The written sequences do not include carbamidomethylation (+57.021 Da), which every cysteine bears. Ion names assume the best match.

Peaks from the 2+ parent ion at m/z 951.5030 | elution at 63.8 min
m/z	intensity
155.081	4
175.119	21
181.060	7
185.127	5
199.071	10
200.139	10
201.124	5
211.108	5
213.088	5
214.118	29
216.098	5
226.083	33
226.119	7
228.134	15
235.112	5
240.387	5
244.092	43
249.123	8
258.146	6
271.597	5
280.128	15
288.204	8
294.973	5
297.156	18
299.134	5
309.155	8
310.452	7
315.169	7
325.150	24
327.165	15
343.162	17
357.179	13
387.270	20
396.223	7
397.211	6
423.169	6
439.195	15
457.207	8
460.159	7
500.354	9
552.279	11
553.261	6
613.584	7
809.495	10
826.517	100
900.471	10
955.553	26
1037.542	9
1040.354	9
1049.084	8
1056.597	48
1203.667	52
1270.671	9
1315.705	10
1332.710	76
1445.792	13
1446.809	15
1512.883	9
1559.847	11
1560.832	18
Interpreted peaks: 175.119 y1 +R, 288.204 y2 +I, 387.270 y3 +V, 500.354 y4 +I, 826.517 y7 +PQT, 955.553 y8 +E, 1056.597 y9 +T, 1203.667 y10 +F, 1332.710 y11 +E, 1445.792 y12 +I, 1559.847 y13 +N, 244.092 b2 +EN, 343.162 b3 +V, 457.207 b4 +N, 809.495 y7-NH3, 1315.705 y11-NH3, 226.083 b2-H2O, 325.150 b3-H2O, 439.195 b4-H2O, 552.279 b5-H2O, 553.261 b5-NH3, 216.098 a2, 315.169 a3, 200.139 int NI-CO, 214.118 int NV, 226.119 int PQ, 228.134 int NI, 249.123 int FT, 309.155 int PQT-H2O, 327.165 int PQT, 357.179 int NIE
First choice: ENVNIEFTEPQTIVIR, 0.99
Molecular formula: C84H136N22O28
Precursor mass error: +1.1 ppm
Explained intensity: 74%
Backbone bonds with an ion: 12 of 15
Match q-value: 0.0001
Protein: 30 kDa heat shock protein (MMYC01_205495, A0A175W4N5)
Position in protein: 82-97
Observed mass: 1900.991 Da
Order taken from the database: E1-N2, P10-T12

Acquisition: Biological source: Madurella mycetomatis. Sample details: strain: MM55; material: mycelia; treatment: iron limitation; time: 7 days; medium: iron-deplete yeast nitrogen base with glucose and glutamine, pH 6.5; extract: SDS lysate, FASP tryptic digest. The sample was digested using trypsin. MS instrument: Q Exactive | fragmentation: HCD.